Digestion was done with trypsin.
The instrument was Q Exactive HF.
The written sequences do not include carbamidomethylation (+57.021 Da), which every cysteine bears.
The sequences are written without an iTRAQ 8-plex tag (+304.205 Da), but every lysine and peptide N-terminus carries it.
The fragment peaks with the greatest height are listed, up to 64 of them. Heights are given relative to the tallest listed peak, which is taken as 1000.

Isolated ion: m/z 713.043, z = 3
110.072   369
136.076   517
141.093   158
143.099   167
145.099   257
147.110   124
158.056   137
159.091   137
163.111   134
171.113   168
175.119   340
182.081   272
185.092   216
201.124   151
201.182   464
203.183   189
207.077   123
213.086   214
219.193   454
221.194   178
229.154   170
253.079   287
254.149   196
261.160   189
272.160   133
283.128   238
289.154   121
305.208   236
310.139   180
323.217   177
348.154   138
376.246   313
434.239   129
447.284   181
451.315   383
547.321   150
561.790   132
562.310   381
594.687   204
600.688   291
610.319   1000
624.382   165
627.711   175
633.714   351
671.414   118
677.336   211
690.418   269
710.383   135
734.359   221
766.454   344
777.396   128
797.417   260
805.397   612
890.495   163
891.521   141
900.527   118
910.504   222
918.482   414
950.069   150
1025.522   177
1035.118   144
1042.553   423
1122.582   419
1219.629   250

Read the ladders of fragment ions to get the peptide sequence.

The precursor, m/z 713.043 with charge state 3+, has neutral mass 2136.107 Da.

y ions in order from the C-terminus, measured from water plus a proton (19.018):
y1 175.119: +156.101 = R
y 434.239: +259.120 = a gap (residues unknown)
y 547.321: +113.082 = L/I
y 710.383: +163.062 = Y
y 797.417: +87.034 = S
y 910.504: +113.087 = L/I
y 1025.522: +115.018 = D
y 1122.582: +97.060 = P
y 1219.629: +97.047 = P
MH+ minus the last y ion: 917.49 = a gap (residues unknown)

Beginning at a proton (1.007), read the b ions from the N-terminus:
b1 376.246: +375.239 = A with the terminal +304.21
b2 447.284: +71.038 = A
b3 562.310: +115.026 = perhaps D
b4 677.336: +115.026 = perhaps D
b5 734.359: +57.023 = G
b6 805.397: +71.038 = A
b7 918.482: +113.085 = L/I

So far the sequence reads AA[115.026][115.026]GALPPDLSYL[259.120]R, with masses in place of the unread parts. Leu and Ile weigh the same, so both are written L.

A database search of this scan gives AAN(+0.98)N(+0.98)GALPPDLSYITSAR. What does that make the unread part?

Gap 115.026 -> N(+0.98) (115.027)
Gap 115.026 -> N(+0.98) (115.027)
Gap 259.120 -> TSA (259.117)
Whole peptide: calculated 2136.101 Da, measured 2136.107.

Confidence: 99%
Fragment matches: 136.076 = imm. Y, 175.119 = y1, 310.139 = internal PPD, 376.246 = b1, 434.239 = y4, 447.284 = b2, 547.321 = y5, 561.790 = y10^2+, 562.310 = b3, 610.319 = y11^2+, 677.336 = b4, 710.383 = y6, 734.359 = b5, 797.417 = y7, 805.397 = b6, 910.504 = y8, 918.482 = b7, 1025.522 = y9, 1122.582 = y10, 1219.629 = y11